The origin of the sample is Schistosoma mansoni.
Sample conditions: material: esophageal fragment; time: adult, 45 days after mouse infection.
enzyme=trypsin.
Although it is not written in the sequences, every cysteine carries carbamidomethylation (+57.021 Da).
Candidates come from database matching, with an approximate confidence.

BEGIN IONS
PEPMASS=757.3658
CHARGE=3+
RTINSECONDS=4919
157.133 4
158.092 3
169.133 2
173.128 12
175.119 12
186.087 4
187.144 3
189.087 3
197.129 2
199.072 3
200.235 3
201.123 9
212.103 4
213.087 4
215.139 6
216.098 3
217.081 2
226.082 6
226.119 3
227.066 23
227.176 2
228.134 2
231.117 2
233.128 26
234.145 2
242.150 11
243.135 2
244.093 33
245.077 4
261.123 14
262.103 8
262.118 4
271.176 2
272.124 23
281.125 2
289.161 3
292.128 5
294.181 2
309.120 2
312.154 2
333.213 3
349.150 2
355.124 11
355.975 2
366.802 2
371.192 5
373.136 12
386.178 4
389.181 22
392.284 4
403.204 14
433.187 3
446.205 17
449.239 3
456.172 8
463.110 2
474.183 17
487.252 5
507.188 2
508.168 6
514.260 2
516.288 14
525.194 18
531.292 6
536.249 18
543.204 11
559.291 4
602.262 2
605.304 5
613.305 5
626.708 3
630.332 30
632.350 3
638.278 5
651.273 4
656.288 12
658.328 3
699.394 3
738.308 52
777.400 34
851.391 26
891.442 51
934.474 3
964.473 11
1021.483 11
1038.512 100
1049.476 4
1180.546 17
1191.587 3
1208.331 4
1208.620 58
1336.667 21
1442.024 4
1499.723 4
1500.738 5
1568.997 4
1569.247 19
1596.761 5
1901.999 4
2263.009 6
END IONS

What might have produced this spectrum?
  [Acetyl]-SDQTSLPYQGIFNFNINNR (very high)

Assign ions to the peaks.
[(175.119, "y1"), (289.161, "y2"), (403.204, "y3"), (516.288, "y4"), (630.332, "y5"), (777.400, "y6"), (891.442, "y7"), (1038.512, "y8"), (1208.620, "y10"), (1336.667, "y11"), (245.077, "b2"), (373.136, "b3"), (474.183, "b4"), (158.092, "y1-NH3"), (386.178, "y3-NH3"), (613.305, "y5-NH3"), (1021.483, "y8-NH3"), (1191.587, "y10-NH3"), (227.066, "b2-H2O"), (355.124, "b3-H2O"), (456.172, "b4-H2O"), (543.204, "b5-H2O"), (656.288, "b6-H2O"), (217.081, "a2"), (173.128, "int SL-CO"), (186.087, "int QG"), (189.087, "int TS"), (201.123, "int SL"), (216.098, "int DQ-CO"), (228.134, "int NI"), (233.128, "int PY-CO"), (244.093, "int DQ"), (261.123, "int PY"), (262.118, "int FN"), (292.128, "int YQ"), (349.150, "int YQG"), (389.181, "int PYQ"), (446.205, "int PYQG")]

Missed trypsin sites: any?
None.

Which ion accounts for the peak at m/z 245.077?
Ion: b2. m/z: 245.077. Corresponds to the first 2 residues (SD), charge 1+.